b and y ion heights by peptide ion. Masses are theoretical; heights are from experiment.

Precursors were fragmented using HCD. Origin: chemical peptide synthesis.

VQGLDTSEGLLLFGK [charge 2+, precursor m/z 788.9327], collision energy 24
[
147.113:2 = y1
204.134:24 = y2
228.134:77 = b2
285.156:32 = b3
351.203:30 = y3
398.240:15 = b4
464.287:19 = y4
513.267:13 = b5
577.371:12 = y5
590.316:1 = y11^2
614.314:4 = b6
675.369:2 = y13^2
690.455:2 = y6
701.346:1 = b7
739.398:24 = y14^2
747.476:17 = y7
830.389:3 = b8
876.519:12 = y8
887.411:1 = b9
963.551:20 = y9
1000.495:5 = b10
1064.599:23 = y10
1113.579:6 = b11
1179.626:48 = y11
1226.663:5 = b12
1292.710:9 = y12
1349.731:100 = y13
1373.731:4 = b13
1430.753:1 = b14
]

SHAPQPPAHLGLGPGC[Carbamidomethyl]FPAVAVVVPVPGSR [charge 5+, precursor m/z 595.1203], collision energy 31
[
175.119:10 = y1
208.616:14 = y4^2
225.098:22 = b2
296.135:41 = b3
306.677:13 = y6^2
319.172:5 = y3
416.225:100 = y4
515.294:6 = y5
521.247:10 = b5
526.593:4 = b16^3
603.823:11 = b12^2
607.967:5 = b18^3
612.346:94 = y6
631.646:6 = b19^3
632.333:41 = b13^2
664.668:8 = b20^3
688.348:5 = b21^3
709.370:14 = b15^2
711.415:11 = y7
789.386:23 = b16^2
810.483:11 = y8
862.920:39 = b17^2
909.552:4 = y9
946.965:22 = b19^2
996.499:11 = b20^2
1032.018:21 = b21^2
1081.552:4 = b22^2
]

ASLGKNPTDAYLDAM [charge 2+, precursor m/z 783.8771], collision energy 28
[
150.058:56 = y1
159.076:21 = b2
221.095:61 = y2
272.160:4 = b3
329.182:9 = b4
336.122:30 = y3
442.727:25 = b9^2
449.206:22 = y4
457.277:19 = b5
478.246:58 = b10^2
559.777:50 = b11^2
571.320:42 = b6
612.270:10 = y5
616.320:21 = b12^2
668.373:4 = b7
673.833:67 = b13^2
683.307:3 = y6
704.842:5 = y13^2
709.352:16 = b14^2
748.359:2 = y14^2
769.420:14 = b8
884.447:30 = b9
955.484:100 = b10
996.434:10 = y9
1110.477:2 = y10
1118.548:78 = b11
1231.632:29 = b12
1238.572:2 = y11
1295.594:12 = y12
1346.659:23 = b13
1408.678:3 = y13
1417.696:5 = b14
]

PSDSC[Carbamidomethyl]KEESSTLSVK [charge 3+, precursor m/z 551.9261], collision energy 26
[
147.113:10 = y1
185.092:10 = b2
246.181:4 = y2
300.119:7 = b3
333.213:5 = y3
338.142:2 = b6^2
387.151:3 = b4
402.663:12 = b7^2
446.297:3 = y4
467.185:12 = b8^2
510.701:4 = b9^2
547.182:7 = b5
547.345:5 = y5
554.217:1 = b10^2
554.298:4 = y10^2
604.740:1 = b11^2
661.282:2 = b12^2
675.277:6 = b6
677.830:14 = y12^2
704.798:4 = b13^2
721.409:19 = y7
735.343:44 = y13^2
778.859:100 = y14^2
850.452:14 = y8
979.494:9 = y9
]

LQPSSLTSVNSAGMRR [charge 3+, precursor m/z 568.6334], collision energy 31
[
175.119:3 = y1
242.150:10 = b2
339.203:1 = b3
489.251:2 = y9^2
539.775:4 = y10^2
596.317:2 = y11^2
639.833:7 = y12^2
677.351:1 = y6
683.349:11 = y13^2
731.875:100 = y14^2
791.394:1 = y7
890.463:1 = y8
]

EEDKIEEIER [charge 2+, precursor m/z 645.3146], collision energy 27
[
175.119:23 = y1
259.092:9 = b2
304.162:8 = y2
374.119:6 = b3
417.246:19 = y3
458.759:29 = y7^2
502.214:12 = b4
516.272:75 = y8^2
546.288:28 = y4
580.793:14 = y9^2
615.298:22 = b5
675.331:100 = y5
744.341:6 = b6
788.415:92 = y6
873.384:5 = b7
916.510:14 = y7
986.468:3 = b8
1031.537:19 = y8
1115.510:4 = b9
]